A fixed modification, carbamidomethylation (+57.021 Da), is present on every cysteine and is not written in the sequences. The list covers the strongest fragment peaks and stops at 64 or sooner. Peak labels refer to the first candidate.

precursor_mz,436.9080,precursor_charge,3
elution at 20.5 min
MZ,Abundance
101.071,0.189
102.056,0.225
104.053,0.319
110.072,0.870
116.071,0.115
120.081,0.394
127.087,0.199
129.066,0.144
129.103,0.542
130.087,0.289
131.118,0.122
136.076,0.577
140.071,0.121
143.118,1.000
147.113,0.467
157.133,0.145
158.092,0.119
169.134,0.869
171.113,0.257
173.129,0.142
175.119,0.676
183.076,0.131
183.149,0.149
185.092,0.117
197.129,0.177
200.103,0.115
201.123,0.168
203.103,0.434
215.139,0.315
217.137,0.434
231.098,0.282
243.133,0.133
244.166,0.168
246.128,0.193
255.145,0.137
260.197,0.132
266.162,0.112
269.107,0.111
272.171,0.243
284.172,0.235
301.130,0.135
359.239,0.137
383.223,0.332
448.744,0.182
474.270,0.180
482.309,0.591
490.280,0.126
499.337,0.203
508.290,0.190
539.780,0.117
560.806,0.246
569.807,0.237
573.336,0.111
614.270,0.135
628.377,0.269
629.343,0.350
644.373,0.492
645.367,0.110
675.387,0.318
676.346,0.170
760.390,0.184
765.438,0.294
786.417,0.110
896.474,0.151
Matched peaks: 147.113 = y(1) +K; 244.166 = y(2) +P; 499.337 = y(4) +VR; 628.377 = y(5) +E; 765.438 = y(6) +H; 383.223 = y(6)++; 896.474 = y(7) +M; 448.744 = y(7)++; 569.807 = y(9)++ +EL; 171.113 = b(2) +AV; 129.103 = y(1)-H2O; 130.087 = y(1)-NH3; 482.309 = y(4)-NH3; 560.806 = y(9)-H2O++; 143.118 = a(2); 102.056 = immonium E; 104.053 = immonium M; 110.072 = immonium H
Suggested sequence: AVELMHEVRPK (secure, 99%)
Mods: none
Molecular formula: C57H97N17O16S
Calculated mass: 1307.7020 Da
Precursor mass error: +0.1 ppm
Neutral mass: 1307.702 Da

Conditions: Cleavage enzyme: trypsin. Fragmentation = HCD.